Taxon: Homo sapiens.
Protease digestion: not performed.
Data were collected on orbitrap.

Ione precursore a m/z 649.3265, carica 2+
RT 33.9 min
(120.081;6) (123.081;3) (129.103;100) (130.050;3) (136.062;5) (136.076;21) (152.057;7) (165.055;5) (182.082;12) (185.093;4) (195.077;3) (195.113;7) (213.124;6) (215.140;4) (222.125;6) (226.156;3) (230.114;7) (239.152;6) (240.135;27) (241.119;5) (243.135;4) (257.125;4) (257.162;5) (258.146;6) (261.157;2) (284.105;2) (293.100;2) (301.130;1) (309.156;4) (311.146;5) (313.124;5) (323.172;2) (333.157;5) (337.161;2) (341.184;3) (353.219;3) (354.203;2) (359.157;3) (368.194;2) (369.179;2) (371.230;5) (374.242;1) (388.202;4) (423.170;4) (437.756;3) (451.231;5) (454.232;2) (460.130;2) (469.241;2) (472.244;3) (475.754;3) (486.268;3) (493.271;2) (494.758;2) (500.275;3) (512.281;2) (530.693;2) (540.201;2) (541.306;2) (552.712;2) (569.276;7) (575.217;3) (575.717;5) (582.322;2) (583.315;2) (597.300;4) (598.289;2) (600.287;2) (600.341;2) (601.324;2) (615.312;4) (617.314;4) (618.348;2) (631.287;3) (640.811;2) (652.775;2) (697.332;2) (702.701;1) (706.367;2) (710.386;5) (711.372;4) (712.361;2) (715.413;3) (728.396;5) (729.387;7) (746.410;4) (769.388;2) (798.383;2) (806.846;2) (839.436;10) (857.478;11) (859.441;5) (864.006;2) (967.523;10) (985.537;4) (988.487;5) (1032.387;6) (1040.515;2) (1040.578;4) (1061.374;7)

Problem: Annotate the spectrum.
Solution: 182.08 -> y1 | 313.12 -> y2 | 569.28 -> y4 | 697.33 -> y5 | 798.38 -> y6 | 1040.52 -> y8 | 258.15 -> b2 | 371.23 -> b3 | 500.28 -> b4 | 601.32 -> b5 | 729.39 -> b6 | 857.48 -> b7 | 985.54 -> b8 | 493.27 -> b8^2 | 423.17 -> y3-H2O | 240.14 -> b2-H2O | 241.12 -> b2-NH3 | 353.22 -> b3-H2O | 354.20 -> b3-NH3 | 583.32 -> b5-H2O | 711.37 -> b6-H2O | 712.36 -> b6-NH3 | 967.52 -> b8-H2O | 640.81 -> precursor-NH3^2 | 359.16 -> int ETQ | 388.20 -> int KQM | 472.24 -> int IETQ | 486.27 -> int TQKQ | 136.08 -> imm(Y)

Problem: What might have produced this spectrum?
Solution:
1) KEIETQKQMY (0.99)

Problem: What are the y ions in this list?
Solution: y1, y2, y4, y5, y6 and y8.

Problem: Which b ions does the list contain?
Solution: b2, b3, b4, b5, b6, b7 and b8.

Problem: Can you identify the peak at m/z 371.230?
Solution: Peak at m/z 371.230, assigned b3: the first 3 residues (KEI), charge 1+.